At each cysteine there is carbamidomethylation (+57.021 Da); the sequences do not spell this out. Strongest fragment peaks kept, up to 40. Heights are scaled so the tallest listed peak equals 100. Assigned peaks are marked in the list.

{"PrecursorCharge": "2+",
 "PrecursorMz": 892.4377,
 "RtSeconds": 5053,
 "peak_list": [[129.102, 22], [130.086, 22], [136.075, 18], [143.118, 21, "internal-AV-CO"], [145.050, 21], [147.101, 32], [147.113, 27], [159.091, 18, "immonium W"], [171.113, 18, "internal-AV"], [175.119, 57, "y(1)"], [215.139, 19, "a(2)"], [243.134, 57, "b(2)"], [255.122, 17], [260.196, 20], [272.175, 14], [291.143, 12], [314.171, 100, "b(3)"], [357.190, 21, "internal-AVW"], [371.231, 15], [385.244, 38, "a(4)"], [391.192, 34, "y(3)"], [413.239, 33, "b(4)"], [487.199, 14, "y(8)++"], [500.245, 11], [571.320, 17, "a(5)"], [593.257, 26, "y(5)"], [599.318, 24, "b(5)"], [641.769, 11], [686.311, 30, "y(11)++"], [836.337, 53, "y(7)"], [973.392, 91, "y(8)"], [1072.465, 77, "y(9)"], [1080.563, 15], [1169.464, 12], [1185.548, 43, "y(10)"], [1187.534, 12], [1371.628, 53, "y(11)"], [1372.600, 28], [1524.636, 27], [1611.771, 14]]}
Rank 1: LEAVWIVHNESDTDR (99%)
Modified residues: none | Calculated mass: 1782.8537 Da | Error: +4.0 ppm | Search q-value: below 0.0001 | From protein: Uncharacterized protein (CHLRE_01g012800v5, A8HPD5) | Residues: 87-101 | Organism: Chlamydomonas reinhardtii | Measured neutral mass: 1782.861 Da | Residues the ladder does not order: L1-E2, N9-E10, S11-D12, T13-D14

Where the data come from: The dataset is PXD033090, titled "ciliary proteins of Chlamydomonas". The sample comes from Chlamydomonas reinhardtii. Recorded for this sample: strain: 21gr (CC-1690, mt+); genotype: wild type; material: cilia. Peptides were produced with trypsin as the protease. Fragment spectra were generated by HCD and measured on Q Exactive HF.